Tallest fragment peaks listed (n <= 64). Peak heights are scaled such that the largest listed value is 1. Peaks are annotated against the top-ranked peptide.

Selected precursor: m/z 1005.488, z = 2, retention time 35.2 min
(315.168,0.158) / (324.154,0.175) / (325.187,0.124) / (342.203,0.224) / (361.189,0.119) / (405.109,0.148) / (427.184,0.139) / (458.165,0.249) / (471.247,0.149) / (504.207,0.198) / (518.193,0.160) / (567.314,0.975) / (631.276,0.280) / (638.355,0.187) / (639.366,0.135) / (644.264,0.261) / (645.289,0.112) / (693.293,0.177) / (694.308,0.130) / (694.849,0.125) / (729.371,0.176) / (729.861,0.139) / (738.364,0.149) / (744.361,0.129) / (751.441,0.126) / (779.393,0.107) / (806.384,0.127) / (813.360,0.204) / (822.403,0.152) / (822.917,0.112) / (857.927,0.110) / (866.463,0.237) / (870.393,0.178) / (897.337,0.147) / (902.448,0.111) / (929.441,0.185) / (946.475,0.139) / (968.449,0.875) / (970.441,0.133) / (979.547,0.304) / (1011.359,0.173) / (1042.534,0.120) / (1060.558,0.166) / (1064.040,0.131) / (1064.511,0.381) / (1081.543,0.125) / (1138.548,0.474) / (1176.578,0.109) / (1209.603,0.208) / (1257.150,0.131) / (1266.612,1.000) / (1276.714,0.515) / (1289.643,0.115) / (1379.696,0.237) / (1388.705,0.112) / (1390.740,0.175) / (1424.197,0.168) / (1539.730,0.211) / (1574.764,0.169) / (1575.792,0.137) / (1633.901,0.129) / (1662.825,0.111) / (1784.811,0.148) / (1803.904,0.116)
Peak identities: no assignments
Peptide candidates: no peptide assigned

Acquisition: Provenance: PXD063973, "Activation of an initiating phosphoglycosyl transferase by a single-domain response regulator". In terms of species, the sample is from Myxococcus xanthus DK 1622. Conditions of this sample: strain: DK1622 background; material: cells. Proteolysis: trypsin. Instrument: Orbitrap Exploris 480, HCD.